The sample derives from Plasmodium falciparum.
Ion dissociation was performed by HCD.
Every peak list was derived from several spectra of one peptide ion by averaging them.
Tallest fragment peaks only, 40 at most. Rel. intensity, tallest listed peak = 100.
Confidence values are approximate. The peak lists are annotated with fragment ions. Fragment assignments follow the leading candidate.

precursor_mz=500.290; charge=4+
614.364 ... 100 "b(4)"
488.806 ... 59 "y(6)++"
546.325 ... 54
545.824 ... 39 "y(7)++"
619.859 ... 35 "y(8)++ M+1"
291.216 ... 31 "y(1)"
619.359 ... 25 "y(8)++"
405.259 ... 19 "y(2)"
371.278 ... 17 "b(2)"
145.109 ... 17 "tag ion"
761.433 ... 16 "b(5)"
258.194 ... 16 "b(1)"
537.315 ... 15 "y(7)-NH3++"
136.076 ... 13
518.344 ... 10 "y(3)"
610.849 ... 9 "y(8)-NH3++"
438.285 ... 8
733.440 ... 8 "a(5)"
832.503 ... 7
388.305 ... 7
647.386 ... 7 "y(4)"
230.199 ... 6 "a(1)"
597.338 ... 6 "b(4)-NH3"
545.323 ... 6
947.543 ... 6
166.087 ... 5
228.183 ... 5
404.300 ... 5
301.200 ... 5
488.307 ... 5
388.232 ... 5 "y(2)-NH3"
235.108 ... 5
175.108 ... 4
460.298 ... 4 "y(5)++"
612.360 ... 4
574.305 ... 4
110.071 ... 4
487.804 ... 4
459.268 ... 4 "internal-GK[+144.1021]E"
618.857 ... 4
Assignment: [+144.1021]-LLQDFFNGK[+144.1021]ELNK[+144.1021]
How sure: confident
Mods: an iTRAQ 4-plex tag on the N-terminus, an iTRAQ 4-plex tag on K9 and an iTRAQ 4-plex tag on K13
Formula: C84[13C]9H148N21[15N]3O24
Calculated monoisotopic mass: 1997.1311 Da
Cleavages seen: 11 of 12
Order not shown by the fragments: Q3-D4